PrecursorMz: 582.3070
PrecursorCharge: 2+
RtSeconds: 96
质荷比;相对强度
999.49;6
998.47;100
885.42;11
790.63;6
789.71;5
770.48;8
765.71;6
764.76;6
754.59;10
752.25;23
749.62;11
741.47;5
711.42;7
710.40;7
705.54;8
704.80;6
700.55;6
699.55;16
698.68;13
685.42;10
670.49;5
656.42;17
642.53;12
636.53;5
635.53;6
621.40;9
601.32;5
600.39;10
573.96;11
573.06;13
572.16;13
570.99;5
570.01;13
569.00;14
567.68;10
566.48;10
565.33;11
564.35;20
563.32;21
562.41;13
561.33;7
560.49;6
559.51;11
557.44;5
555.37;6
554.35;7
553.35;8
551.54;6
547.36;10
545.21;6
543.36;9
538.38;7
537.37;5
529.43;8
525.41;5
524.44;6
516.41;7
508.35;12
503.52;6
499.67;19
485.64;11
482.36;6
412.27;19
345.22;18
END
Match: VGVGVMLNDIF
Certainty: medium
Competing matches: VGVGVMLNDLF - very low
Neutral mass: 1162.599 Da
Annotation (top candidate): b5 412.27; y4 508.35; b6 543.36; y5 621.40; b7 656.42; y6 752.25; b8 770.48; b9 885.42; b10 998.47; b10 iso1 999.49

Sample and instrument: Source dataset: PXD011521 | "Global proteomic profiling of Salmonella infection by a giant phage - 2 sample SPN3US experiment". The protease used was trypsin. Instrument used: LTQ Orbitrap Velos. The fragment scans are low resolution (about ±0.5 m/z).